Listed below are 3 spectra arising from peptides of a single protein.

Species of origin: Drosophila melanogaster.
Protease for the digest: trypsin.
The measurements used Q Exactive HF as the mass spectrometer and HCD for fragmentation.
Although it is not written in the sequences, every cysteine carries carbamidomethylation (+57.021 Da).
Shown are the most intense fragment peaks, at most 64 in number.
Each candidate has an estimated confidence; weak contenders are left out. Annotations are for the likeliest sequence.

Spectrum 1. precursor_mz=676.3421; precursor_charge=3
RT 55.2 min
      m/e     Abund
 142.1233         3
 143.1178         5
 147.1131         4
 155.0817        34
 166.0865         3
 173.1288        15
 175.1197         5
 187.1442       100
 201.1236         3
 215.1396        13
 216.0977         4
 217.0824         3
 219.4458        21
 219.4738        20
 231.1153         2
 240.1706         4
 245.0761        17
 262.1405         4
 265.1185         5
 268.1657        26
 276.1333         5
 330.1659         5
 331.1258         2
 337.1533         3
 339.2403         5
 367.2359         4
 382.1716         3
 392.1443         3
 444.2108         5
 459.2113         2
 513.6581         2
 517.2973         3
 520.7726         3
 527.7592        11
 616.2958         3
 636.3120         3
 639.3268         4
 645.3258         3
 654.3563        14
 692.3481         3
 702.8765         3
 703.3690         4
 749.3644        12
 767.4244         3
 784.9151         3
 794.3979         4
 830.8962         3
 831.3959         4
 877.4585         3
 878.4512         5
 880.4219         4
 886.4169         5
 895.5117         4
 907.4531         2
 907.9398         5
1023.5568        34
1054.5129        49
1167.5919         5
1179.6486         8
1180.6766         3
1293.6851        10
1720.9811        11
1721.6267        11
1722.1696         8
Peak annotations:
* 147.1131 = y1+
* 517.2973 = y4+
* 654.3563 = y5+
* 1023.5568 = y9+
* 1179.6486 = y11+
* 1293.6851 = y12+
* 784.9151 = y14++
* 215.1396 = b2+
* 330.1659 = b3+
* 459.2113 = b4+
* 187.1442 = a2+
* 392.1443 = internal DEF
Likeliest peptide: TIDEFQNGVGAQLHEQLK
Confidence in the match: firm
Likely interfering peptide: PGIVYDSQLPAHMQSIDR, 3+, precursor 676.34. Ions: b2+ 155.0817, y1+ 175.1197, b3+ 268.1657, b4+ 367.2359, b6+ 645.3258, y6+ 749.3644, y7+ 886.4169, y9+ 1054.5129, y10+ 1167.5919

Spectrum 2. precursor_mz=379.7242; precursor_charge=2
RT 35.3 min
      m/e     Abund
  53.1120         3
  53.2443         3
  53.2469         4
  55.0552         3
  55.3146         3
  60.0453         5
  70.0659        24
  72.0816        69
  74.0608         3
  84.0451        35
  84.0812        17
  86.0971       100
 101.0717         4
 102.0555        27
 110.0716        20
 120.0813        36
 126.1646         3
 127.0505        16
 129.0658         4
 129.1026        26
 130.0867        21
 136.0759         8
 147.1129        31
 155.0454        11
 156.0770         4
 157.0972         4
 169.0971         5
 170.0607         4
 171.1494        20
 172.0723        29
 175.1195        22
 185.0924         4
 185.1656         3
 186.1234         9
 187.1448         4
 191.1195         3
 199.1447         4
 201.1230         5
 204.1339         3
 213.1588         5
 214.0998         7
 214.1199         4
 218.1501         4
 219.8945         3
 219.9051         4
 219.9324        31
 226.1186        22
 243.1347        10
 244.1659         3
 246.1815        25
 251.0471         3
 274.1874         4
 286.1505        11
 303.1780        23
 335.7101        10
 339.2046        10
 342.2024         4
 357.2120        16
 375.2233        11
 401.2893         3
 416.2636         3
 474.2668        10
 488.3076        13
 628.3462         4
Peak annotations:
* 147.1129 = y1+
* 246.1815 = y2+
* 375.2233 = y3+
* 488.3076 = y4+
* 172.0723 = b2+
* 129.1026 = y1-H2O+
* 130.0867 = y1-NH3+
* 357.2120 = y3-H2O+
* 155.0454 = b2-NH3+
* 342.2024 = internal VLE
* 72.0816 = immonium V
* 84.0451 = immonium E-H2O
* 84.0812 = immonium K-NH3
* 86.0971 = immonium L/I
* 102.0555 = immonium E
Likeliest peptide: GNVLEVK
Confidence in the match: firm

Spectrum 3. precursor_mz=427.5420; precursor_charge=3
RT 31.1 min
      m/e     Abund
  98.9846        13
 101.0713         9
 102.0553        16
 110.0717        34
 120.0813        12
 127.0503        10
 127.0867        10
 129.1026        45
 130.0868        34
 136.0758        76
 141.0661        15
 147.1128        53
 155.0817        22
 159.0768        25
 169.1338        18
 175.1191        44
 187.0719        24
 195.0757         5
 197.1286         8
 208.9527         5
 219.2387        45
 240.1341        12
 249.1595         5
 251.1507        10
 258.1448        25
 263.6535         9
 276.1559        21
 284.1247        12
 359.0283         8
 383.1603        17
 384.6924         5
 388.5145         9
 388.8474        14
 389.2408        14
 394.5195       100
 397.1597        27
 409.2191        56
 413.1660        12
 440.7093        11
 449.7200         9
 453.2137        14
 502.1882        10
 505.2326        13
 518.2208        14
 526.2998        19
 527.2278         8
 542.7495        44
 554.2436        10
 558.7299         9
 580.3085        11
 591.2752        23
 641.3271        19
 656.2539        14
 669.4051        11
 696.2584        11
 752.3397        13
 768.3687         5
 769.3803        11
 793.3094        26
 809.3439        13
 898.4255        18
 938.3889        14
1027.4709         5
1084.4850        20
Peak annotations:
* 147.1128 = y1+
* 276.1559 = y2+
* 389.2408 = y3+
* 526.2998 = y4+
* 263.6535 = y4++
* 641.3271 = y5+
* 769.3803 = y6+
* 898.4255 = y7+
* 449.7200 = y7++
* 1027.4709 = y8+
* 1084.4850 = y9+
* 542.7495 = y9++
* 591.2752 = y10++
* 394.5195 = y10+++
* 197.1286 = b2+
* 129.1026 = y1-H2O+
* 130.0868 = y1-NH3+
* 258.1448 = y2-H2O+
* 440.7093 = y7-H2O++
* 505.2326 = y8-H2O++
* 169.1338 = a2+
* 284.1247 = internal PGE
* 413.1660 = internal PGEE
* 656.2539 = internal PGEEQD
* 101.0713 = immonium Q
* 102.0553 = immonium E
* 110.0717 = immonium H
Likeliest peptide: VPGEEQDHIEK
Confidence in the match: firm

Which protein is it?
Carnitine O-octanoyltransferase, isoform A (CROT, Q9VB02).

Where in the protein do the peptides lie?
TIDEFQNGVGAQLHEQLK (57-74), VPGEEQDHIEK (173-183), GNVLEVK (362-368).

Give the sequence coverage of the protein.
Covered residues: 36/618 (6%).